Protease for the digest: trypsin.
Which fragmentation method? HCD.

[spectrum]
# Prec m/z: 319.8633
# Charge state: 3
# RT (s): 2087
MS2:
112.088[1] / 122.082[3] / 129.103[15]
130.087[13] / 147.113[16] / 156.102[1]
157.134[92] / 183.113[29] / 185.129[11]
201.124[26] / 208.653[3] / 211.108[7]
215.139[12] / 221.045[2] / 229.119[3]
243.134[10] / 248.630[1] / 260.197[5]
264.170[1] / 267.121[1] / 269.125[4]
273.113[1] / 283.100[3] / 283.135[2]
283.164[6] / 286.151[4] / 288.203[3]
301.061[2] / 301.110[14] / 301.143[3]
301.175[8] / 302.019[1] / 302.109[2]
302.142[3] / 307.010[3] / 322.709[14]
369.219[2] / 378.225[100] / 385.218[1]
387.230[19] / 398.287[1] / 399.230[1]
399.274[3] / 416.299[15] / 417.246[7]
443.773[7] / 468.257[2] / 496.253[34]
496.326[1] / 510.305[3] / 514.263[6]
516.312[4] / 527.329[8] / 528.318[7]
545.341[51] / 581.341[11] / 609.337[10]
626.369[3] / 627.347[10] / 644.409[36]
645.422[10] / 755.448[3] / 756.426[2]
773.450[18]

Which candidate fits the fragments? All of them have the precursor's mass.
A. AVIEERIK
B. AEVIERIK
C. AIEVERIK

C - AIEVERIK.

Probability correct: 99%
Assignments: 378.225 y6-H2O(2+) | 157.134 a2 | 545.341 y4 | 644.409 y5 | 201.124 internal EV-CO | 387.230 y6(2+) | 773.450 y6 | 147.113 y1 | 129.103 y1-H2O | 416.299 y3 | 322.709 y5(2+) | 130.087 y1-NH3 | 215.139 internal IE-CO | 185.129 b2 | 243.134 internal IE | 527.329 y4-H2O | 211.108 internal EV-H2O | 528.318 y4-NH3 | 443.773 y7(2+) | 514.263 internal EVER | 260.197 y2 | 286.151 internal ER | 229.119 internal EV | 755.448 y6-H2O | 208.653 y3(2+) | 399.274 y3-NH3 | 756.426 y6-NH3 | 385.218 internal VER | 264.170 y4-H2O(2+) | 398.287 y3-H2O | 112.088 imm R-NH3